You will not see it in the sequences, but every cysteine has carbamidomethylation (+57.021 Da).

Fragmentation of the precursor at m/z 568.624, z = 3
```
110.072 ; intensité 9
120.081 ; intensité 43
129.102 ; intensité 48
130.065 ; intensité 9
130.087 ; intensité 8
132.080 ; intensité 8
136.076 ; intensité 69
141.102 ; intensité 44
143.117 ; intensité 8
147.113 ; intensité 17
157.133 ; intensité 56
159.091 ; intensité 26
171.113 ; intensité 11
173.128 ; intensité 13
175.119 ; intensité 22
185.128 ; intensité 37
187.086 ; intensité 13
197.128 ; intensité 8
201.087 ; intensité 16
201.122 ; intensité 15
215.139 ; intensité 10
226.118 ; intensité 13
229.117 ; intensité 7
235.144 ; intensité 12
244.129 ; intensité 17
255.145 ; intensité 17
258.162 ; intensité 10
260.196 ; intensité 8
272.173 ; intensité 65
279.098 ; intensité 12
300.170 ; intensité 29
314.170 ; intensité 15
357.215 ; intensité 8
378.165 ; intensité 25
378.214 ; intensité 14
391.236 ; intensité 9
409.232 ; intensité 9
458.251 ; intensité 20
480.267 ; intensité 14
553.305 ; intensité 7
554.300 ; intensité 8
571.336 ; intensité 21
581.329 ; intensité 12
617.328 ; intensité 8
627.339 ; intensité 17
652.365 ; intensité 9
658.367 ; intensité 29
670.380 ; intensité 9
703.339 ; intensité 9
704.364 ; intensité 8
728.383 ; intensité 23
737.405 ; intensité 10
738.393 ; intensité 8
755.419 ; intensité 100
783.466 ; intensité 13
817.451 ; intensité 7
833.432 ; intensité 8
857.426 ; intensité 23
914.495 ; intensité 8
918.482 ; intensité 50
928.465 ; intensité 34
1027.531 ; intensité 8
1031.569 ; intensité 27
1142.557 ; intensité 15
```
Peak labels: {"y1 +R": 175.119, "y2 +P": 272.173, "y3 +H": 409.232, "y4 +A": 480.267, "y5 +F": 627.339, "y5++": 314.170, "y6 +T": 728.383, "y7 +E": 857.426, "y8 +A": 928.465, "y9 +V": 1027.531, "y10 +D": 1142.557, "b2 +IW": 300.170, "y2-NH3": 255.145, "internal VYD": 378.165, "imm. H": 110.072, "imm. F": 120.081, "imm. Y": 136.076, "imm. W": 159.091}
Proposed peptide: IWVYDVAETFAHPR, probability 0.99
Mods: none; Chemical formula: C81H114N20O21; Explained intensity: 36%; Cleavages seen: 11 of 13; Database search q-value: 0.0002; Protein: Cytoplasmic dynein intermediate chain (GEV33_007848, A0A8J6LAM1); Species: Tenebrio molitor; Neutral mass: 1702.850 Da
Probably mixed in: LAELDKLYPSLWPR (3+), giving b2 185.128, y3 458.251, y4 571.336, y5 658.367, b6 670.380, y6 755.419, b7 783.466, y7 918.482, y8 1031.569

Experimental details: Taxonomy: Tenebrio molitor. Sample details: material: ovary; time: 1 days post-eclosion. Protein digestion was performed with trypsin. The mass spectrometer used was Q Exactive HF, with HCD as the fragmentation method.